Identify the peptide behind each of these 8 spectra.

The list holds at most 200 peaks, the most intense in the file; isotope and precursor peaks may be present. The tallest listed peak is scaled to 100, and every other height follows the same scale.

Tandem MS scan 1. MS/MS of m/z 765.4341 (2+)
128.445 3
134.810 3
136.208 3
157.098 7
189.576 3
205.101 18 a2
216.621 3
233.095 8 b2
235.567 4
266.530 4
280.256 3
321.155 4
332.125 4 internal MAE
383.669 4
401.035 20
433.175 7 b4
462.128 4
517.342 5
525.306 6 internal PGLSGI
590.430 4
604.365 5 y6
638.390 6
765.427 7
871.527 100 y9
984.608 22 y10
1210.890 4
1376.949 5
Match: TMAELLPGLSGILSK, probable
Calculated monoisotopic mass: 1528.8535 Da

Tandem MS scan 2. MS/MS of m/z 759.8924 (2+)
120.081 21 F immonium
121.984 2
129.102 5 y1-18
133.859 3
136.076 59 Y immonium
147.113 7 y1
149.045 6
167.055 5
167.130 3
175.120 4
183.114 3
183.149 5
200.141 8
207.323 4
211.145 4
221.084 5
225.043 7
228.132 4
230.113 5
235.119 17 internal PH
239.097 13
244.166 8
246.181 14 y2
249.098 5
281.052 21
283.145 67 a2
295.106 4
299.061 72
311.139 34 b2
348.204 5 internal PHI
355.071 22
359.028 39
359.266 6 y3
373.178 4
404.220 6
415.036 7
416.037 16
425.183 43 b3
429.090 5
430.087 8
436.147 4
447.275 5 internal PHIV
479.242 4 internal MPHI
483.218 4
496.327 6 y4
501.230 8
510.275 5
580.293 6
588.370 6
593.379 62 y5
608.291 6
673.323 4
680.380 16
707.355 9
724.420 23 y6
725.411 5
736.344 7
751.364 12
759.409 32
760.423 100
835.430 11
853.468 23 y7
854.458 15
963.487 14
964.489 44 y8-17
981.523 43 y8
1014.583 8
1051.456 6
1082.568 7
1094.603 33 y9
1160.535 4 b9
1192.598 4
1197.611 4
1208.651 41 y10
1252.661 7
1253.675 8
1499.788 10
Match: YFNLQEMPHIVK, confident
Calculated monoisotopic mass: 1517.7701 Da

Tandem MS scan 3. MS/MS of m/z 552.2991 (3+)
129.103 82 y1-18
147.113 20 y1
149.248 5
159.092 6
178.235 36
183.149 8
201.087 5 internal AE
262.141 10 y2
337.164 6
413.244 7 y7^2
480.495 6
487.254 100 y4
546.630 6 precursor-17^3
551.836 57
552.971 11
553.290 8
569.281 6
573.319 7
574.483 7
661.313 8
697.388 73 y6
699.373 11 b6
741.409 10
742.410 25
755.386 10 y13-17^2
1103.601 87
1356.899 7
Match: KQELAEMKPLPQDK, probable
Calculated monoisotopic mass: 1653.8760 Da

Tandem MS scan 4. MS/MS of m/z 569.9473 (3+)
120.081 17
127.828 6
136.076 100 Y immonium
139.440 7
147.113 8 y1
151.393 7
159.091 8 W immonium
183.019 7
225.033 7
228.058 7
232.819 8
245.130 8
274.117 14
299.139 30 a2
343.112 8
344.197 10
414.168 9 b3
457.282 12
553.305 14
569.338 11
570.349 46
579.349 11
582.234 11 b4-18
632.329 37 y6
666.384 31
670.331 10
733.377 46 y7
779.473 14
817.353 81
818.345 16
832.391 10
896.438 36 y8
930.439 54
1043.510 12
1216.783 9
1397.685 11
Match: YYSWIVYTAEDAVK, probable
Calculated monoisotopic mass: 1706.8192 Da

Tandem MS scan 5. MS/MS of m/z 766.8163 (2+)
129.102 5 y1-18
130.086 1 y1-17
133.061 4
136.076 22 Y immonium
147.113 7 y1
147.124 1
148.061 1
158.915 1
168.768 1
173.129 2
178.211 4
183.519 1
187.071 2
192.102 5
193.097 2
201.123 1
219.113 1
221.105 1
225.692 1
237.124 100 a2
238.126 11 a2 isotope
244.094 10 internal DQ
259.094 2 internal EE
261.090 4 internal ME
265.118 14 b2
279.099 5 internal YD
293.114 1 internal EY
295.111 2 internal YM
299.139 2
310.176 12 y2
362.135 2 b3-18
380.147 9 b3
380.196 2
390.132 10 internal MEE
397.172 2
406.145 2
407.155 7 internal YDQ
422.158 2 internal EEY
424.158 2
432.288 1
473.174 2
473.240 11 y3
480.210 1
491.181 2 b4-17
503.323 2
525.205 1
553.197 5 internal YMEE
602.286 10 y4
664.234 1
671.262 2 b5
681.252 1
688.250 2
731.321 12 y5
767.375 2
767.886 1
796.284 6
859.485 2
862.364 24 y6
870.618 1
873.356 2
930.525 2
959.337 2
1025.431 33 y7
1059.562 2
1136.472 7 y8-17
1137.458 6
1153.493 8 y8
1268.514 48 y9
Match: TYDQYMEEYYK, confident
Calculated monoisotopic mass: 1531.6177 Da

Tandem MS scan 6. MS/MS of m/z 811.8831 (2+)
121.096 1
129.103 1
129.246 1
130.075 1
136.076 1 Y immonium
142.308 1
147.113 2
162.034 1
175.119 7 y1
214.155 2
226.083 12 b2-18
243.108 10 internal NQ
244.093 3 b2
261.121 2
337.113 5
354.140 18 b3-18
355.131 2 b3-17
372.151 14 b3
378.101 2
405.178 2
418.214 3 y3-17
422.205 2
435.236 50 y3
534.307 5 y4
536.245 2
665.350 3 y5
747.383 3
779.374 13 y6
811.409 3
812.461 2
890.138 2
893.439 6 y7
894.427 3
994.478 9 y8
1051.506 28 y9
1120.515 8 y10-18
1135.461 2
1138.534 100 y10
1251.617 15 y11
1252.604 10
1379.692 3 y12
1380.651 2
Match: ENQISGTNNMVPYR, confident
Calculated monoisotopic mass: 1621.7519 Da

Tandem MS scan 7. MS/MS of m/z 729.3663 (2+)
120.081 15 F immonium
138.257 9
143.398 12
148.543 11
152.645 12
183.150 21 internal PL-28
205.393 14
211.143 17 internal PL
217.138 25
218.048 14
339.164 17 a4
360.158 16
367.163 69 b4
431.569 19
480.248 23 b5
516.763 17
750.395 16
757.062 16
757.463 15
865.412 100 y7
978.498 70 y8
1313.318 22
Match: [-17.0265]-QSAPLIDFVNDQK, probable
Calculated monoisotopic mass: 1456.7198 Da

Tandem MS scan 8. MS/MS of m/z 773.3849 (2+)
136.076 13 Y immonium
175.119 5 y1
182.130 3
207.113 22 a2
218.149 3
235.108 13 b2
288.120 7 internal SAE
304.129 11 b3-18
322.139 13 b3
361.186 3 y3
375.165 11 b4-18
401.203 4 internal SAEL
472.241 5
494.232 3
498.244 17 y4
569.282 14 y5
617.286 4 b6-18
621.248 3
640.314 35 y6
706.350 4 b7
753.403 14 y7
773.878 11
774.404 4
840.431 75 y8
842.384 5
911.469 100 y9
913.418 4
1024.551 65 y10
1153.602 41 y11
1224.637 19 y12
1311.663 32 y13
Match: AYSAELASLAAHADR, confident
Calculated monoisotopic mass: 1544.7583 Da

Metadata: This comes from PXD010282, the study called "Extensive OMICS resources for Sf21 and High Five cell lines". The study's record names Spodoptera frugiperda and Trichoplusia ni. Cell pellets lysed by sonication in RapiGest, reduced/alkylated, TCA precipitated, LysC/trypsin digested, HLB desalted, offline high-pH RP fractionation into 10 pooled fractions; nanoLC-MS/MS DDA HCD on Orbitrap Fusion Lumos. Enzyme used for proteolysis: trypsin. Where isotope peaks gave a fragment's charge, it was converted to its singly charged m/z.